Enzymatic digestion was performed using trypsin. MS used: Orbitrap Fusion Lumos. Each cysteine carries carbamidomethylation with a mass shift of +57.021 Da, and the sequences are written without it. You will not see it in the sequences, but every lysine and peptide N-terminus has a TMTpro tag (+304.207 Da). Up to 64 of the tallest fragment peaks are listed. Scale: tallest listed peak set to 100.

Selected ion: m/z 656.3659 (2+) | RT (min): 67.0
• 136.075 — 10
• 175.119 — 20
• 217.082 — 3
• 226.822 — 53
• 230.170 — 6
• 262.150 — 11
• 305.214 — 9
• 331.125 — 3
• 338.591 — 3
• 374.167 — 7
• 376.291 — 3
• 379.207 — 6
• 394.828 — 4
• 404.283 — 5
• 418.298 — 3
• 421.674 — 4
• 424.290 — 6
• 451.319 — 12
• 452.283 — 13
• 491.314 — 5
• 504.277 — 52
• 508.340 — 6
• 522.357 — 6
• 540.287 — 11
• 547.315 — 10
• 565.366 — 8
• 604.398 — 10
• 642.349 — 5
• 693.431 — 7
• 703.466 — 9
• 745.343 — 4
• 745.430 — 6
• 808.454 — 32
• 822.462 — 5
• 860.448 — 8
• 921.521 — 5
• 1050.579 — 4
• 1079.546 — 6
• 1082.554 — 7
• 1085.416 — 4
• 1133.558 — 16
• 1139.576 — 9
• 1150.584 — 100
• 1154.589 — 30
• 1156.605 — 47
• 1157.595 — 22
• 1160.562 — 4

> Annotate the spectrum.
175.119 y1, 305.214 cleaved tag, 374.167 y3-NH3, 424.290 a1, 452.283 b1, 504.277 y4, 565.366 b2, 693.431 b3, 808.454 b4, 860.448 y7

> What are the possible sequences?
FIQDLSER
P(correct): 95%

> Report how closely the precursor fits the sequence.
Theory gives m/z 656.3650; the error is then +1.3 ppm.

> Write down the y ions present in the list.
y1, y4 and y7.